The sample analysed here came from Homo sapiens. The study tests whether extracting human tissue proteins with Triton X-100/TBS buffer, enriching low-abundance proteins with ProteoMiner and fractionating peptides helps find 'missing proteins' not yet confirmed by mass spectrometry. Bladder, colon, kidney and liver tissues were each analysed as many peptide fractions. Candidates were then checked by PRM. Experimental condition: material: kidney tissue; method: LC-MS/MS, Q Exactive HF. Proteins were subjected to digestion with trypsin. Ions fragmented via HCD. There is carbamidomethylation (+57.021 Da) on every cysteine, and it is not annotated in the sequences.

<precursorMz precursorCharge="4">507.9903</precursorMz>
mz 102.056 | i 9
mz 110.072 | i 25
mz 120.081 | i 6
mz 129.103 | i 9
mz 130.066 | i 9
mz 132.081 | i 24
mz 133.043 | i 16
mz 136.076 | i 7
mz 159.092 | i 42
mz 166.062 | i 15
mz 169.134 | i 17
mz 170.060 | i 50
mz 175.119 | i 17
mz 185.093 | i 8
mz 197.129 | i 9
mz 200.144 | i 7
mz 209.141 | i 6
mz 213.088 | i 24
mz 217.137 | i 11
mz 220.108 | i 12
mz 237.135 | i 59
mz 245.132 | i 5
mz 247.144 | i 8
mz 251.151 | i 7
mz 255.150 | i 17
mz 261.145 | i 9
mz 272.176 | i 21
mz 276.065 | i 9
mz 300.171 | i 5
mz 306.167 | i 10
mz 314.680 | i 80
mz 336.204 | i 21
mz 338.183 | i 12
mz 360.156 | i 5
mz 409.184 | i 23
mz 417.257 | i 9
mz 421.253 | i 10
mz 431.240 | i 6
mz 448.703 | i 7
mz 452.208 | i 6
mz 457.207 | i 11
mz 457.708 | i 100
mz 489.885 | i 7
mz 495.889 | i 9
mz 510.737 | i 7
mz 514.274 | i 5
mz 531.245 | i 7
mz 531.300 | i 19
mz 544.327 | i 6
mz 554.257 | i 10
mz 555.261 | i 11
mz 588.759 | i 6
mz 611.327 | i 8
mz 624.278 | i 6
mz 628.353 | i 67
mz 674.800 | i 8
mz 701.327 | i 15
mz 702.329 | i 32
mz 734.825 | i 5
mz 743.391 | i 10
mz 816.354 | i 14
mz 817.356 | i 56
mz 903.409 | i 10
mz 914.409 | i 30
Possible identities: {"WLMLHTADSACDPNNKR": "99%"}
Calculated monoisotopic mass: 2027.9306 Da | Bond coverage: 11 of 16 | Precursor neutral mass: 2027.932 Da
Assignments:
110.072 → immonium H
133.043 → immonium C(cam)
159.092 → immonium W
175.119 → y_1
272.176 → a_2
300.171 → b_2
306.167 → y_5-NH3 2+
314.680 → y_5 2+
417.257 → y_3
452.208 → y_7 2+
495.889 → y_13 3+
514.274 → y_4-NH3
531.245 → y_9 2+
531.300 → y_4
588.759 → y_10 2+
611.327 → y_5-NH3
624.278 → y_11 2+
628.353 → y_5
674.800 → y_12 2+
903.409 → y_7